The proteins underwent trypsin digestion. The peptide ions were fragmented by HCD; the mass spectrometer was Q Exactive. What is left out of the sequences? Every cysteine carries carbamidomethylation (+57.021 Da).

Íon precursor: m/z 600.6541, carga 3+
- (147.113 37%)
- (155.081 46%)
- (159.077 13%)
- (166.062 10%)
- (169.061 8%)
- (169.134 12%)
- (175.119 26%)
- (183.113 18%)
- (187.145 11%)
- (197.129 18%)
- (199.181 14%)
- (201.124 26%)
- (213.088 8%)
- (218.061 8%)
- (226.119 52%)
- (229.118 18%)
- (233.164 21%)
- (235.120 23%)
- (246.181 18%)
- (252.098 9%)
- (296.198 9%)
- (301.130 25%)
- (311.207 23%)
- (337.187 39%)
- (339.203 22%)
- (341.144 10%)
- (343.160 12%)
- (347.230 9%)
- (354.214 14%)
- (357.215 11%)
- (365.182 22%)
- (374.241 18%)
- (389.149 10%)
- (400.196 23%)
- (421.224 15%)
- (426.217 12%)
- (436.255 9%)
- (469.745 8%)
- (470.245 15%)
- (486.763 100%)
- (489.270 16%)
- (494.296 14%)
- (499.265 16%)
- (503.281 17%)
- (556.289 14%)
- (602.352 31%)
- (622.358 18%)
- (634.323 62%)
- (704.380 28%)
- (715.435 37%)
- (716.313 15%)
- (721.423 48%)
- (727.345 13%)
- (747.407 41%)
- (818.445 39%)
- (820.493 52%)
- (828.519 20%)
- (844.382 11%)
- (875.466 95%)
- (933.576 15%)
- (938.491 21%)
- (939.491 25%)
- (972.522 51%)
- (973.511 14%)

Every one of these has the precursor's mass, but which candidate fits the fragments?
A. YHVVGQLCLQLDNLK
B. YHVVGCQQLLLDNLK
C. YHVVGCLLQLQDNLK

The answer is YHVVGCQQLLLDNLK, option B. Ion types: b and y; matched: 8 for A, 12 for B and 8 for C.

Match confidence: 99%
Ion assignments:
147.113,y1+
374.241,y3+
489.270,y4+
602.352,y5+
715.435,y6+
828.519,y7+
301.130,b2+
400.196,b3+
499.265,b4+
556.289,b5+
716.313,b6+
844.382,b7+
357.215,y3-NH3+
Further peaks fit a co-eluting peptide: LDPGAIMEQVK (2+, m/z 600.82): b2+ 229.118, y2+ 246.181, y4+ 503.281, y5+ 634.323, y6+ 747.407, y7+ 818.445, y8+ 875.466, y9+ 972.522